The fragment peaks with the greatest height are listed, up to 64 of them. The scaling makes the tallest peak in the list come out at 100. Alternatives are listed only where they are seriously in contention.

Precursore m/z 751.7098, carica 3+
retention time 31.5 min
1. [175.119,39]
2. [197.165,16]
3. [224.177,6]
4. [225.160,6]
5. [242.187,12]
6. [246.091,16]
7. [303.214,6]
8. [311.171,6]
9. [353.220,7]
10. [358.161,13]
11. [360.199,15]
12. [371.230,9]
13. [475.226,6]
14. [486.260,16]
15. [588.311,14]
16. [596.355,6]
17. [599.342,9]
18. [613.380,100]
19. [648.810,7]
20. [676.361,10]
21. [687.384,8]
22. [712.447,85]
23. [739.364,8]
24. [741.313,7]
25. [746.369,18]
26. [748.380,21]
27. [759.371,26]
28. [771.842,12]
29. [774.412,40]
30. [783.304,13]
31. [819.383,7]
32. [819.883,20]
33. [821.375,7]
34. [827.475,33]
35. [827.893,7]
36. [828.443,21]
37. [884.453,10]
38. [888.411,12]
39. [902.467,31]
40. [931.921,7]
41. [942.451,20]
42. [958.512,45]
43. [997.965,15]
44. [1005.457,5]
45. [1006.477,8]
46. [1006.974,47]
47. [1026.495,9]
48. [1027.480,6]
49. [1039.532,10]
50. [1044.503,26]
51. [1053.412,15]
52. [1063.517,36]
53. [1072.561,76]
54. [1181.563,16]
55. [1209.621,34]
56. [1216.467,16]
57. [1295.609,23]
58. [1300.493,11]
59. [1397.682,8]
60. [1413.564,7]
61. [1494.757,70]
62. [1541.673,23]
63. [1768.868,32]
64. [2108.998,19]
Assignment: KLEDLC(cam)PSTHNMDVPNVKR
Assignment confidence: 99%
PTMs: carbamidomethylation on C6 | Elemental formula: C94H157N29O31S2 | Precursor mass error: +1.5 ppm | Intensity explained: 58% | Cleavages seen: 13 of 18 | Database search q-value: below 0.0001 | Source protein: Eukaryotic translation initiation factor 5A (SMACR_01714, A0A8S9A1U8) | Location: 75-93 | Precursor neutral mass: 2252.108 Da
Fragment matches: y1 (175.12) | b2-H2O (224.18) | b2-NH3 (225.16) | b2 (242.19) | y2 (303.21) | VPN internal (311.17) | b3-H2O (353.22) | LED internal (358.16) | b3 (371.23) | b4 (486.26) | y5-NH3 (596.36) | b5 (599.34) | y5 (613.38) | y6 (712.45) | y13-NH3^2 (739.36) | b6 (759.37) | y14-NH3^2 (819.38) | y7 (827.48) | y14^2 (827.89) | y8 (958.51) | y17-NH3^2 (997.97) | y17^2 (1006.48) | b9-H2O (1026.50) | b9-NH3 (1027.48) | b9 (1044.50) | y9 (1072.56) | b10 (1181.56) | y10 (1209.62) | b11 (1295.61) | y13 (1494.76) | b13 (1541.67)
Likely interfering peptide: MNFSHGSYEYHQSVIDNAR (3+, m/z 752.34): b2 (246.09) | y3 (360.20) | y4 (475.23) | y5 (588.31) | y6 (687.38) | y7 (774.41) | y8 (902.47) | y9 (1039.53) | b9 (1053.41) | b10 (1216.47)

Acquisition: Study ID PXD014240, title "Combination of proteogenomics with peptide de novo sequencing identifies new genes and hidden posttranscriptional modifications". Species of origin: Sordaria macrospora. The sample: strain: R19027 (wild type); genotype: wild type; genome: PRJNA391581; material: mycelium; time: 7 days; medium: BMM liquid medium; method: trypsin digestion, pH 8. Proteins were digested with trypsin.